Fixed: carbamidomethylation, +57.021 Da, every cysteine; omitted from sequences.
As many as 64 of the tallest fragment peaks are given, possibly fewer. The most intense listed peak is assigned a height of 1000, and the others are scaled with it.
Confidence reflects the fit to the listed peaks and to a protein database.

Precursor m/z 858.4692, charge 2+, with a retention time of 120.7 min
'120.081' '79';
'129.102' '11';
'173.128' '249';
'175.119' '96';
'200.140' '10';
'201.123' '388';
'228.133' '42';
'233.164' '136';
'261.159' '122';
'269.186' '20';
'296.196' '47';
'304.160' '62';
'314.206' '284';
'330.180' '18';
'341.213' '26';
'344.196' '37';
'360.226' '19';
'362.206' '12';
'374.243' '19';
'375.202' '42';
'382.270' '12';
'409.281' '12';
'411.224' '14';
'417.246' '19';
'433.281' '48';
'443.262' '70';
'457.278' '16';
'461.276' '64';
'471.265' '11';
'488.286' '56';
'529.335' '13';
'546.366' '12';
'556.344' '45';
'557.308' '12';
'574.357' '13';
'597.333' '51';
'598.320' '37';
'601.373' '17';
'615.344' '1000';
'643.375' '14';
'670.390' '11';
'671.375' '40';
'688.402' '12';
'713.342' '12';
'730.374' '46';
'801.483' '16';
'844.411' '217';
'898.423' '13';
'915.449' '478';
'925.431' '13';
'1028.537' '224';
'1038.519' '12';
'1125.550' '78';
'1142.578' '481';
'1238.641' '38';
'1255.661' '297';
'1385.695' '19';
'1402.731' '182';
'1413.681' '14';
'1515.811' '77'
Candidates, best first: {"TVLFLNLANDPTIER": "secure"}
Chemical formula: C77H126N20O24 | Cleavages seen: 12 of 14 | Source protein: Vacuolar proton pump subunit B (CHLRE_02g076350v5, A8IA45)
Fragment ions: 175.119 = y1; 304.160 = y2; 417.246 = y3; 615.344 = y5; 730.374 = y6; 844.411 = y7; 915.449 = y8; 1028.537 = y9; 1142.578 = y10; 1255.661 = y11; 1402.731 = y12; 1515.811 = y13; 201.123 = b2; 314.206 = b3; 461.276 = b4; 574.357 = b5; 688.402 = b6; 801.483 = b7; 597.333 = y5-H2O; 598.320 = y5-NH3; 713.342 = y6-NH3; 898.423 = y8-NH3; 1125.550 = y10-NH3; 1238.641 = y11-NH3; 1385.695 = y12-NH3; 296.196 = b3-H2O; 443.262 = b4-H2O; 556.344 = b5-H2O; 670.390 = b6-H2O; 671.375 = b6-NH3; 173.128 = a2; 433.281 = a4; 546.366 = a5; 200.140 = internal LN-CO; 228.133 = internal LN; 233.164 = internal LF-CO; 261.159 = internal LF; 360.226 = internal VLF; 374.243 = internal LFL; 375.202 = internal FLN; 488.286 = internal LFLN; 120.081 = F immonium

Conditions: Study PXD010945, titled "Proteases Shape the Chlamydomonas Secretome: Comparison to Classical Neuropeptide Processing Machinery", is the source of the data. Species sampled: Chlamydomonas reinhardtii. Sample conditions: material: soluble secretome of mating gametes; extract: SDS-PAGE gel slice, tryptic digest. Digest: trypsin. Spectrometer: Orbitrap Fusion.